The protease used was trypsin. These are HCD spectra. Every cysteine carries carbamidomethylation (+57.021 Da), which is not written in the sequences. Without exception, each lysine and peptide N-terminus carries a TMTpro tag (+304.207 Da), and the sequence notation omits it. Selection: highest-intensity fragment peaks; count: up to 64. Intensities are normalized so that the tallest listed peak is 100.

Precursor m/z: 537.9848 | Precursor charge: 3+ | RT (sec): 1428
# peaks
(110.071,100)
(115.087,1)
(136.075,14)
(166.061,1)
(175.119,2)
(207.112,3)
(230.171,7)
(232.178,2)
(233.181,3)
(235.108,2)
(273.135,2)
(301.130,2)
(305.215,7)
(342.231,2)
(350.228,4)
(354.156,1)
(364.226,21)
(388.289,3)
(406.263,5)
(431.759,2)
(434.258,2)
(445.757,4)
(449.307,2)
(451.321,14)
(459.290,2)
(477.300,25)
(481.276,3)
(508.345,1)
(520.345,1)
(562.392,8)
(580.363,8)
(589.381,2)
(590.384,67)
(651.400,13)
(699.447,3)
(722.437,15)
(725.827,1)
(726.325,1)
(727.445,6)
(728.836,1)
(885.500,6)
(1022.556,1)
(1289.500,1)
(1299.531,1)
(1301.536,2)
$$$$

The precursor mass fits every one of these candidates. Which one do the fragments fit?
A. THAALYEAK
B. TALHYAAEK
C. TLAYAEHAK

TALHYAAEK, choice B. Matching b and y ions: 4 for A, 13 for B and 4 for C.

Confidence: high, 99%
Assignments: y1 = 451.321, y2 = 580.363, y3 = 651.400, y4 = 722.437, y5 = 885.500, y6 = 1022.556, b1 = 406.263, b2 = 477.300, b3 = 590.384, b4 = 727.445, b4++ = 364.226, b5++ = 445.757, b6++ = 481.276, b2-H2O = 459.290, a2 = 449.307, a3 = 562.392, a4 = 699.447, internal-YA-CO = 207.112, internal-YA = 235.108, internal-HY-CO = 273.135, internal-HY = 301.130, imm(H) = 110.071, imm(Y) = 136.075, whole tag = 305.215